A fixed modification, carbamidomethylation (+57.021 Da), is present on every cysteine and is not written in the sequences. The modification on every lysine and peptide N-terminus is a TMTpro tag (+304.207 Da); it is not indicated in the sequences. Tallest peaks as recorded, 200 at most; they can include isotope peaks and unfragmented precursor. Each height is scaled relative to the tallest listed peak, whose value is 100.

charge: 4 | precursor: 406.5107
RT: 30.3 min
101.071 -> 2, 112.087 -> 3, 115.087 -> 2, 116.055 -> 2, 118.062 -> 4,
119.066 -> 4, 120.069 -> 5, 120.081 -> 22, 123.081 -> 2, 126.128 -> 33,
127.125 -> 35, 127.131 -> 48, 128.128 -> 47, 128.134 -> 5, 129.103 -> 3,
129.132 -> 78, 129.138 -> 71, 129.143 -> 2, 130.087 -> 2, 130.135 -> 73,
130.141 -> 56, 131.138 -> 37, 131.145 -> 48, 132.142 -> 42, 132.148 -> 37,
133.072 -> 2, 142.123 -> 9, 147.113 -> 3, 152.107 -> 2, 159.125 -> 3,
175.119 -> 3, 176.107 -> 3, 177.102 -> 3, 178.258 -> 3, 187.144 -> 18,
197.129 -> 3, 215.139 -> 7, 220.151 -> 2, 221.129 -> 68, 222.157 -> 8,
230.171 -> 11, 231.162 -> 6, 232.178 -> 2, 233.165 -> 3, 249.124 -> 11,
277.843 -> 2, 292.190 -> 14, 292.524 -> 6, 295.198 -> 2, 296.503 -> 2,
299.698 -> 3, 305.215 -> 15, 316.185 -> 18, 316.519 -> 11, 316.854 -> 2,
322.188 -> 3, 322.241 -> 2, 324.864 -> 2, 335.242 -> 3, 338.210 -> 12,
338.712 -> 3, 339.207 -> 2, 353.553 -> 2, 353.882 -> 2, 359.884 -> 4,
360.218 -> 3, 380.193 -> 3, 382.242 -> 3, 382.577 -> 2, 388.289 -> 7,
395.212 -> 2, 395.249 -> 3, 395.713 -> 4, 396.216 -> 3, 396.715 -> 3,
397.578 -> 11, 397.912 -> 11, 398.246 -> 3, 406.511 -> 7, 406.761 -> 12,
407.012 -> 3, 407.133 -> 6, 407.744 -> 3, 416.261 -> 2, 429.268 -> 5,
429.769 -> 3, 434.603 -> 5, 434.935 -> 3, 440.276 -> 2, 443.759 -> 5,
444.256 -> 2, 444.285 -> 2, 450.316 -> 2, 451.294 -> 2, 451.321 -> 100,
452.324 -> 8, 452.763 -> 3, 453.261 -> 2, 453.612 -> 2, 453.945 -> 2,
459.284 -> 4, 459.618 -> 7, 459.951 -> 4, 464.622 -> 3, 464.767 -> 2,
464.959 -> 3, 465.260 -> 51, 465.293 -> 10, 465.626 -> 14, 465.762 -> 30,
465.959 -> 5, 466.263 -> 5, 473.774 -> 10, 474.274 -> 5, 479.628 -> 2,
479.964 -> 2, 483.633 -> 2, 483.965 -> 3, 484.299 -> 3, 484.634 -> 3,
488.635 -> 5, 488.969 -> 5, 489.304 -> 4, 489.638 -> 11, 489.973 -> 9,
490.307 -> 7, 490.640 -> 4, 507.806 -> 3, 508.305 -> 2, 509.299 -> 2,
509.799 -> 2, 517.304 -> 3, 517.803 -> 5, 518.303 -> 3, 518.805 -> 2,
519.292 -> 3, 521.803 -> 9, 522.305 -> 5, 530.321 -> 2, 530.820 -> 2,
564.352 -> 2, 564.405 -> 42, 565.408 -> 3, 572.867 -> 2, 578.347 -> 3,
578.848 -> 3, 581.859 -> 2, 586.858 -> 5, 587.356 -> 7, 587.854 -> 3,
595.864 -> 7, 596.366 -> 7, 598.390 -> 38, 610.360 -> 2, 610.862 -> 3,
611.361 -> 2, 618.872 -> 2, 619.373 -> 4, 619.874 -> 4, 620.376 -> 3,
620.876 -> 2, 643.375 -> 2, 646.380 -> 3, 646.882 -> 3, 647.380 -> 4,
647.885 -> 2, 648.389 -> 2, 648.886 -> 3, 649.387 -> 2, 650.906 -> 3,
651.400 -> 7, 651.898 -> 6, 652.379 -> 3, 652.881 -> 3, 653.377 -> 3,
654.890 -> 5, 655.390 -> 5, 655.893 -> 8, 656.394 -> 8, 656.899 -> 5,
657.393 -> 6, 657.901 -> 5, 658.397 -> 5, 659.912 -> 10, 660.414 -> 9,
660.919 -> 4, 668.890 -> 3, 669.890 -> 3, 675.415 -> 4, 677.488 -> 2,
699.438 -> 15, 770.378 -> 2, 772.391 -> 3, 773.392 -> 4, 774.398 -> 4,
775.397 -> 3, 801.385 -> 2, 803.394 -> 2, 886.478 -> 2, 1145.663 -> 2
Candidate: RVDRDILK
Probability correct: 99%
Modified residues: only the fixed ones
Calculated mass: 1622.0125 Da
Backbone bonds with an ion: 6 of 7
Protein: Lamina-associated polypeptide 2, isoforms beta/delta/epsilon/gamma (Tmpo, Q61029)
Organism: Mus musculus
Observed mass: 1622.014 Da
Order not fixed by the main ion series: V2-D3
Annotation: 112.087 imm(R-17) | 126.128 tag reporter | 127.125 tag reporter | 127.131 tag reporter | 128.128 tag reporter | 128.134 tag reporter | 129.132 tag reporter | 129.138 tag reporter | 129.143 tag reporter | 130.135 tag reporter | 130.141 tag reporter | 131.138 tag reporter | 131.145 tag reporter | 132.142 tag reporter | 132.148 tag reporter | 231.162 b1^2 | 277.843 b4^3 | 305.215 intact tag | 316.185 b5^3 | 316.519 b5^3 M+1 | 316.854 b5^3 M+2 | 338.210 b3^2 | 338.712 b3^2 M+1 | 353.882 b6^3 | 406.511 p^4 | 406.761 p^4 M+1 | 407.012 p^4 M+2 | 416.261 b4^2 | 451.321 y1 | 452.324 y1 M+1 | 464.767 b5-18^2 | 465.260 b5-17^2 | 465.762 b5-17^2 M+1 | 466.263 b5-17^2 M+2 | 473.774 b5^2 | 474.274 b5^2 M+1 | 521.803 b6-17^2 | 522.305 b6-17^2 M+1 | 530.321 b6^2 | 530.820 b6^2 M+1 | 564.405 y2 | 565.408 y2 M+1 | 578.347 b7-17^2 | 578.848 b7-17^2 M+1 | 581.859 y7^2 | 586.858 b7^2 | 587.356 b7^2 M+1 | 587.854 b7^2 M+2 | 675.415 b3 | 677.488 y3

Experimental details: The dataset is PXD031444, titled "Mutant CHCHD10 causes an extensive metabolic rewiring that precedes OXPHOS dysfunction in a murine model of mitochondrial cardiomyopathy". The sample was sourced from Mus musculus. Conditions of this sample: material: heart. The peptides result from digestion with trypsin. Instrument used: Orbitrap Fusion Lumos. Fragmentation used: HCD.